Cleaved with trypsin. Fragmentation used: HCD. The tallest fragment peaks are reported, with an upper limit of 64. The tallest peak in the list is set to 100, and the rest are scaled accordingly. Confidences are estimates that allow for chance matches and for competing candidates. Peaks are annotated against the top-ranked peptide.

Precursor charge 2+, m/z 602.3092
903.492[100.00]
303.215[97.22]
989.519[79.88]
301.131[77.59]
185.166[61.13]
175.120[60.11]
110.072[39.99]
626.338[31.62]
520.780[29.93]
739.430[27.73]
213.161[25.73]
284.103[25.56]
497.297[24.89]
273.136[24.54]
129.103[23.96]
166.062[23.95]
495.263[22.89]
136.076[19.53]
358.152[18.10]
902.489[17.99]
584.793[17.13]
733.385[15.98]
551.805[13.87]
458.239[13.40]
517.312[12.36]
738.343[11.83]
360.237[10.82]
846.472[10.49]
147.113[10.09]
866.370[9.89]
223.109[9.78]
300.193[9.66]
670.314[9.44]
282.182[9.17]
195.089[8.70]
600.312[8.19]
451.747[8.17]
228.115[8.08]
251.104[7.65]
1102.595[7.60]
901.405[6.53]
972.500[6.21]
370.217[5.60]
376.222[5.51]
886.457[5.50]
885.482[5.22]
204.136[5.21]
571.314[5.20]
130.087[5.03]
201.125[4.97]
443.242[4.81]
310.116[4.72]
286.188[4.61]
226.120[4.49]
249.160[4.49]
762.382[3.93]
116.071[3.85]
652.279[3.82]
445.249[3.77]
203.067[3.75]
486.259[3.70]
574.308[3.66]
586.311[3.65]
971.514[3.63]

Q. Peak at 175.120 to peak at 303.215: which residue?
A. The peaks are 128.095 apart, matching lysine (K) with residue mass 128.095.

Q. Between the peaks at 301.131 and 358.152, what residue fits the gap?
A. gap=57.021; residue=glycine (G); residue mass=57.021

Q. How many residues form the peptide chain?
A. 10 residues in total.

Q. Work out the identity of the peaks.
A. 903.492 (y(8)), 303.215 (y(2)), 301.131 (b(2)), 175.120 (y(1)), 110.072 (immonium H), 520.780 (y(9)++), 273.136 (a(2)), 136.076 (immonium Y), 358.152 (b(3)), 733.385 (y(6)), 517.312 (y(4)), 846.472 (y(7)), 195.089 (int HG), 901.405 (b(8)), 885.482 (y(8)-H2O), 443.242 (y(8)-H2O++), 286.188 (y(2)-NH3)

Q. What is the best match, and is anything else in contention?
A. YHGLTDVDKR - near certain, 99%
Further peaks fit a co-eluting peptide: VLSYIEHGKR [z=2] - 213.161 (b(2)), 300.193 (b(3)), 360.237 (y(3)), 497.297 (y(4)), 626.338 (y(5)), 902.489 (y(7)), 989.519 (y(8))